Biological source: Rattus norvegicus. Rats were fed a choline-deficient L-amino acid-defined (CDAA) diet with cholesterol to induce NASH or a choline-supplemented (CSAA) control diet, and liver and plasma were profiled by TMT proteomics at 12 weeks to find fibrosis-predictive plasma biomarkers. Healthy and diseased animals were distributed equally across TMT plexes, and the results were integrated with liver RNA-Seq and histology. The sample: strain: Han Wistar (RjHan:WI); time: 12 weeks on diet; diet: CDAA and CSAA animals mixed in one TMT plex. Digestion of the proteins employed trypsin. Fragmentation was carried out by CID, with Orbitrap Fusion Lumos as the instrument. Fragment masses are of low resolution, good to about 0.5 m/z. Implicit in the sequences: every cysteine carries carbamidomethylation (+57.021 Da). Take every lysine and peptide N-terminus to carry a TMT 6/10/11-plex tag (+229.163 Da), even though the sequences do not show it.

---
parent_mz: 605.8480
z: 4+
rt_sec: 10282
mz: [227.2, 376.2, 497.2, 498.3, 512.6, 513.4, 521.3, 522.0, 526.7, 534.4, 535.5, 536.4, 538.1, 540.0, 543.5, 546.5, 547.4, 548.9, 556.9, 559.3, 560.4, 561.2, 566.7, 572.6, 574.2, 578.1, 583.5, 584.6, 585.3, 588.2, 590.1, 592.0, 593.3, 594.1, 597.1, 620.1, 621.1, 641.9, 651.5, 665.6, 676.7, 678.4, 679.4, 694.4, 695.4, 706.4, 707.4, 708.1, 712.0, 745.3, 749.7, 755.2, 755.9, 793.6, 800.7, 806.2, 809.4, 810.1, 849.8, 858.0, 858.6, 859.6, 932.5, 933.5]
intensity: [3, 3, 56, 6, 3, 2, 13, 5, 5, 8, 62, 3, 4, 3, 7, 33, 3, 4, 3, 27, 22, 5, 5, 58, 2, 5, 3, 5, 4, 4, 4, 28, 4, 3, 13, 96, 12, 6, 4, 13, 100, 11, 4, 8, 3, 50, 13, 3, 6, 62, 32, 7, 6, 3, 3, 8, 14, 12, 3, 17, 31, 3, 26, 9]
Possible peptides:
1. AGSNFPEHIFPALVGRPIIR | secure, 99%
Precursor error: -2.6 ppm | Bond coverage: 7 of 19 | Protein's organism: Rattus norvegicus
Peak annotations: 497.2: y_13+++; 535.5: b_8++; 546.5: y_10++; 559.3: b_4; 572.6: y_15+++; 592.0: b_9++; 620.1: y_11++; 665.6: b_10++; 676.7: y_12++; 678.4: a_5; 694.4: y_6-NH3; 695.4: y_6-NH3 isotope; 706.4: b_5; 707.4: b_5 isotope; 745.3: y_13++; 749.7: b_12++ or b_19+++; 809.4: y_14++; 858.0: y_15++; 932.5: b_7; 933.5: b_7 isotope